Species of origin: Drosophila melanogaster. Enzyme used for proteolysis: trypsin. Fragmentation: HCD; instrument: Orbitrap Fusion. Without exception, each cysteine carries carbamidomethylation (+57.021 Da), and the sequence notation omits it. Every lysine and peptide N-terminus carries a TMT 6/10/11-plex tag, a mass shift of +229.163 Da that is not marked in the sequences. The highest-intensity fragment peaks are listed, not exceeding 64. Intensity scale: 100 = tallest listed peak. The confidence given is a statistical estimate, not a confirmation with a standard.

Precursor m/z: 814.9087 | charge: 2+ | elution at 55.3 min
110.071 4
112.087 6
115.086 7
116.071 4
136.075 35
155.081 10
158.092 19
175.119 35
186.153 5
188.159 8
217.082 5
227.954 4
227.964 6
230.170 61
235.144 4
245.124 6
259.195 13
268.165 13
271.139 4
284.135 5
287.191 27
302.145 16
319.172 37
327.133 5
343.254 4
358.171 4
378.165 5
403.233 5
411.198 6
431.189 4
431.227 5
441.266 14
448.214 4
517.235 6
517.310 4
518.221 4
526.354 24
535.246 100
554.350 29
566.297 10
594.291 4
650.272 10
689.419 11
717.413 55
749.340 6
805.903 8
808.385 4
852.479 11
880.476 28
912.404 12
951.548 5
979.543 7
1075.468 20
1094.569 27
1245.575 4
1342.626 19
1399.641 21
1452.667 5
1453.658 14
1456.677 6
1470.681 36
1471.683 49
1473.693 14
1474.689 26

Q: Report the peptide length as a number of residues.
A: A total of 13 residues.

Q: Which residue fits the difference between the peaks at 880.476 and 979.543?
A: Gap of 99.067 observed, consistent with residue mass 99.068 for valine (V).

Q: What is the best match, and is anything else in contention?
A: GPGLYYVDSEGSR [99%]

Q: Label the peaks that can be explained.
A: y1 at 175.119, y3 at 319.172, y4 at 448.214, y5 at 535.246, y6 at 650.272, y7 at 749.340, y8 at 912.404, y9 at 1075.468, y11 at 1245.575, y12 at 1342.626, b1 at 287.191, b3 at 441.266, b4 at 554.350, b5 at 717.413, b6 at 880.476, b7 at 979.543, b8 at 1094.569, y1-NH3 at 158.092, y2-NH3 at 245.124, y3-NH3 at 302.145, y4-NH3 at 431.189, y5-H2O at 517.235, y5-NH3 at 518.221, a1 at 259.195, a4 at 526.354, a5 at 689.419, a6 at 852.479, a7 at 951.548, p-H2O²⁺ at 805.903, internal PG at 155.081, internal SE at 217.082, internal PGL at 268.165, internal YY at 327.133, internal YVD at 378.165, internal PGLY at 431.227, internal PGLYY at 594.291, imm(R-NH3) at 112.087, imm(Y) at 136.075, whole tag at 230.170

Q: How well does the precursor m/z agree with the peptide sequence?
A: Calculated m/z 814.9095 implies an error of -1.0 ppm.